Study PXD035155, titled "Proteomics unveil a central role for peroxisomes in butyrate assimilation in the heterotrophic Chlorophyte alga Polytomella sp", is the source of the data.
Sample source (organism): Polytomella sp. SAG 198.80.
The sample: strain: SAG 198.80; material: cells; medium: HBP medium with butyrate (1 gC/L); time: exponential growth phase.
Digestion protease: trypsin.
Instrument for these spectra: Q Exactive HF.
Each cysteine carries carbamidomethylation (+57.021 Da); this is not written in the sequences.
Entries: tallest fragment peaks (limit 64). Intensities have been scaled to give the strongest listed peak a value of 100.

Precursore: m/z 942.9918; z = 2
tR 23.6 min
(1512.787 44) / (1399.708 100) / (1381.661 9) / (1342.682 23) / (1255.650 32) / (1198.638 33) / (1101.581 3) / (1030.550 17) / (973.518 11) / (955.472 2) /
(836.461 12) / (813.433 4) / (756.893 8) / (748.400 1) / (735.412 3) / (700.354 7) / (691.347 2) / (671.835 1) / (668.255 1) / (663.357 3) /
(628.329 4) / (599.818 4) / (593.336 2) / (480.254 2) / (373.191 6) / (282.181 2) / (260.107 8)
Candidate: VCIIGSGPAGHTAAIYAAR
Chance of being right: 0.99
Formula: C82H133N25O24S
Calculated monoisotopic mass: 1883.9676 Da
Precursor error: +0.8 ppm
Share of listed intensity explained: 95%
Cleavages seen: 13 of 18
Protein: Thioredoxin reductase (PPAR00522_LOCUS14287, A0A7S0V3V0)
Fragment assignments: {"b2": 260.107, "b3": 373.191, "y4": 480.254, "y5": 593.336, "y12++": 599.818, "y13++": 628.329, "y14++": 671.835, "y15-H2O++": 691.347, "y15++": 700.354, "y7": 735.412, "y16++": 756.893, "y17++": 813.433, "y8": 836.461, "y9": 973.518, "y10": 1030.550, "y11": 1101.581, "y12": 1198.638, "y13": 1255.650, "y14": 1342.682, "y15": 1399.708, "y16": 1512.787}